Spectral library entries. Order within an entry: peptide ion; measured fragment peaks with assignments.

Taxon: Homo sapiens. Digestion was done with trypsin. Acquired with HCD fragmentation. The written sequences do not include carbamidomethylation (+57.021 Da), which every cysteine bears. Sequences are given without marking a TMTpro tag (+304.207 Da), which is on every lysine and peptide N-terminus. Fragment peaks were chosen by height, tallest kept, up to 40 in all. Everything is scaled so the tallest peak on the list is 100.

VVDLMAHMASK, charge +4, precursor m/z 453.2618
110.0711	61 imm(H)
120.0806	6
166.0606	3
181.1080	9 internal AH-CO
188.6475	7
192.0764	6
193.1079	10
201.1230	15 internal DL-CO
209.1028	25 internal AH
215.1022	6 internal VD
217.0966	4
229.1178	7 internal DL
230.1707	4
269.1062	11 internal HM
305.2146	24 whole tag
322.1328	7
340.1432	33 internal MAH
360.1587	4 internal DLM
376.2884	27 a1
403.2798	4
404.2833	100 b1
425.2917	5
430.2427	8 y5-H2O++
439.2480	14 y5++
451.3206	14 y1
471.1833	4 internal MAHM
474.7659	6 y6++
503.3517	22 b2
520.3409	4 y2-H2O
533.3253	18
538.3523	23 y2
540.2878	3 y7++
568.2534	6
591.3779	14 y3-H2O
609.3890	41 y3
618.3781	53 b3
722.4189	10 y4-H2O
731.4624	7 b4
740.4287	35 y4
877.4869	4 y5
Probability: 0.99

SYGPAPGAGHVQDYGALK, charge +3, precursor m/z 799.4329
110.0711	100 imm(H)
167.0923	21 internal GH-CO
195.0873	9 internal GH
230.1712	9
283.1393	11 internal PGAG
305.2146	7 whole tag
392.2034	26
392.2474	17 b1
420.1978	14 internal PGAGH
451.3200	40 y1
555.3100	16 b2
564.4034	23 y2
586.3118	21
586.8133	29
600.3089	27 b10++
600.8105	38 b10++ iso1
612.3310	32 b3
635.4407	12 y3
636.3477	8
649.8437	9 b11++
650.3447	10 b11++ iso1
692.4620	28 y4
714.3741	8
752.4255	25 a5
762.3456	8
771.3889	9 b13++
771.8871	17
780.4205	91 b5
809.4382	17
855.5251	23 y5
934.4927	8 b7
970.5521	16 y6
1005.5306	19 b8
1062.5525	38 b9
1063.5544	41 b9 iso1
1081.5909	10 y7-NH3
1098.6108	17 y7
1099.6144	18 y7 iso1
1197.6816	8 y8
1198.6844	12 y8 iso1
Probability: 0.99

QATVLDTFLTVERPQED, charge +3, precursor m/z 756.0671
110.0711	27
120.0805	100 imm(F)
136.0753	20
173.1279	9 internal TV-CO
175.1185	9
201.1227	10 internal TV
217.0815	7 internal DT
221.1278	9
226.1181	23 internal PQ
229.1177	10 internal LD
269.1236	7
294.1775	21
305.2148	9 whole tag
312.1547	16
323.2258	8
343.7116	28
352.7173	7
355.1601	7 internal PQE
409.2594	9
433.2733	20 b1
451.3204	10
471.7454	12
488.1971	21 y4
504.3103	17 b2
587.3472	30 b3-H2O
605.3573	55 b3
627.2704	8 y5-NH3
644.2978	19 y5
686.4147	12 b4-H2O
704.4257	89 b4
773.3398	32 y6
817.5099	20 b5
872.4072	26 y7
932.5361	24 b6
973.4545	55 y8
1015.5728	23 b7-H2O
1033.5839	12 b7
1086.5393	26 y9
1087.5415	30 y9 iso1
1234.6128	9
Probability: 0.99

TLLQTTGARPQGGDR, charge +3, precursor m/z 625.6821
112.0869	10 imm(R-NH3)
115.0866	7
158.0922	7 y1-NH3
175.1187	91 y1
321.2118	13
404.1895	7 y4
406.2628	14 b1
519.3467	33 b2
611.0089	7
611.3416	8
619.6788	7 precursor-H2O+++
623.8765	7 b9++
629.2986	51 y6
632.4314	27 b3
735.3925	10 y14++
760.4920	9 b4
768.3691	7 y7-NH3
825.3934	8
835.4393	7
835.9390	10
837.4446	7
838.4493	8
848.4453	12
848.9432	24
850.9582	22 b14++
856.9537	23
857.4531	71
857.9520	100
859.9594	48
871.4440	7
872.4487	8
896.4304	22 y9-NH3
997.4758	17 y10-NH3
1098.5267	26 y11-NH3
1183.5687	6
1209.5668	8
1226.5837	18 y12-NH3
1339.6702	12 y13-NH3
1539.7889	9
1540.7736	10
Probability: 0.99

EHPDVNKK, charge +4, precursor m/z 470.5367
110.0712	82 imm(H)
175.1188	5
185.0918	19 internal PD-CO
213.0867	50 internal PD
230.1714	13
233.1818	5
272.1647	9
286.1621	14 b2++
305.2153	22 whole tag
312.1554	8 internal PDV
388.2895	13
392.2018	41 b4++
406.2627	17 a1
434.2580	100 b1
436.9437	6 y6+++
442.3156	16 y2++
451.3207	33 y1
499.3367	33 y3++
504.8217	6
543.3208	41 a2
548.8705	27 y4++
571.3163	68 b2
573.3334	5
574.3379	6
575.3422	9
606.3842	32 y5++
610.3018	6
654.9099	21 y6++
778.4832	7
779.4718	21
779.9255	7
783.3953	6 b4
783.4832	12
784.4849	13
785.4902	14
836.5337	6
935.5979	7
1050.6344	6
1051.6202	7
1147.6675	7
Probability: 0.99